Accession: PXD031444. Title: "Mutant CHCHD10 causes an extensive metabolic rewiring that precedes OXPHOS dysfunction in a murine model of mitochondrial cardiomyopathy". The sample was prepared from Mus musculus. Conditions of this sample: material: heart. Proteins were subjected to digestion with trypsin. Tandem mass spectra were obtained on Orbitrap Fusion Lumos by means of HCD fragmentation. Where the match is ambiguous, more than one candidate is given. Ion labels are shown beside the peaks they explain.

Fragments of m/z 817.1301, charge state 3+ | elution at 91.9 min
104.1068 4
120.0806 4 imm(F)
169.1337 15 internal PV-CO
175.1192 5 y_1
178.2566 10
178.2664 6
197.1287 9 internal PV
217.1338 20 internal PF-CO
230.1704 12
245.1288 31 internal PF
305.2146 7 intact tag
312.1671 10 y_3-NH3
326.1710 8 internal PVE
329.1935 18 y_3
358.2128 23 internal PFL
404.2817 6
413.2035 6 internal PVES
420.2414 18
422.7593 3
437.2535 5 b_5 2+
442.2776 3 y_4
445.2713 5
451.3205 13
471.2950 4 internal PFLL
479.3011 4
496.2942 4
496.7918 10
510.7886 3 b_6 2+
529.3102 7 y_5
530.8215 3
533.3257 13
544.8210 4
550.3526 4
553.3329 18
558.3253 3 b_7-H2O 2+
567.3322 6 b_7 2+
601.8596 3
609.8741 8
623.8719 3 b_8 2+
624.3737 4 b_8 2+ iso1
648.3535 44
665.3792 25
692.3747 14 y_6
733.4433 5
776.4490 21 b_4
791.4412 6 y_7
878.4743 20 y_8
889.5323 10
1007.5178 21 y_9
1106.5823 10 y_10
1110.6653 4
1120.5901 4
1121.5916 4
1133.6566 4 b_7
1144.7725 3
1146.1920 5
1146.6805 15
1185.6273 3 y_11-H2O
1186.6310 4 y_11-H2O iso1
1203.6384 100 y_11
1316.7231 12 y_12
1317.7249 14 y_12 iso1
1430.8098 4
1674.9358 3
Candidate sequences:
1. DLDK(tmtpro)PFLLPVESVYSIPGR (very strong)
Formula: C108[13C]7H182N24[15N]2O32; Calculated monoisotopic mass: 2448.3589 Da; Precursor error: +3.9 ppm; Matched intensity: 61%; Cleavages seen: 14 of 18; Protein match: Elongation factor Tu, mitochondrial (Tufm, Q8BFR5); Measured neutral mass: 2448.368 Da; Order not shown by the fragments: D1-K4, P17-G18